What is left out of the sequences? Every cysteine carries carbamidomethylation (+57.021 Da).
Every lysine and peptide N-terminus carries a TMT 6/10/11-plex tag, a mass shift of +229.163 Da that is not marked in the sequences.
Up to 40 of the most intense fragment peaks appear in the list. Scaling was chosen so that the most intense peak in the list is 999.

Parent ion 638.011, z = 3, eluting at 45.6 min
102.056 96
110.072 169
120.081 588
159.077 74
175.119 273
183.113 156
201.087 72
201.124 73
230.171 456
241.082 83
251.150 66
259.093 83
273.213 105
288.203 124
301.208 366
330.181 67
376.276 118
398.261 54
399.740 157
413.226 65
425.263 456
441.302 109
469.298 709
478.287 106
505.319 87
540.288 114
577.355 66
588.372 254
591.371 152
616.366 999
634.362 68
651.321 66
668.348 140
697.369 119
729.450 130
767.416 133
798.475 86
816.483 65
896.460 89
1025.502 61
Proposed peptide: APAFLSAEEVQDHLR - confident, 99%
Explained intensity: 86% | Bonds covered: 14 of 14 | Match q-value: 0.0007 | Neutral mass: 1911.011 Da | Stretches of unproven order: none
Ions assigned:
175.119: y1 +R
288.203: y2 +L
425.263: y3 +H
540.288: y4 +D
668.348: y5 +Q
767.416: y6 +V
896.460: y7 +E
1025.502: y8 +E
301.208: b1 +A
398.261: b2 +P
469.298: b3 +A
616.366: b4 +F
729.450: b5 +L
816.483: b6 +S
651.321: y5-NH3
798.475: b6-H2O
273.213: a1
441.302: a3
588.372: a4
159.077: int. SA
183.113: int. LS-H2O
201.087: int. AE
201.124: int. LS
241.082: int. EE-H2O
251.150: int. HL
259.093: int. EE
102.056: Imm-E
110.072: Imm-H
120.081: Imm-F
230.171: intact tag

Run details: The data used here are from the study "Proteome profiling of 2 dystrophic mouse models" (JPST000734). organism=Mus musculus. Sample conditions: strain: C57BL/6 background; material: tibialis anterior muscle; health: mixed: healthy and Duchenne muscular dystrophy models; time: 80 weeks of age; multiplexed genotypes: wild type, mdx, mdx52 (3 mice each); fraction: IEF fraction 60. Cleavage enzyme: trypsin. Peptides were fragmented with HCD and the spectra were recorded on Q Exactive.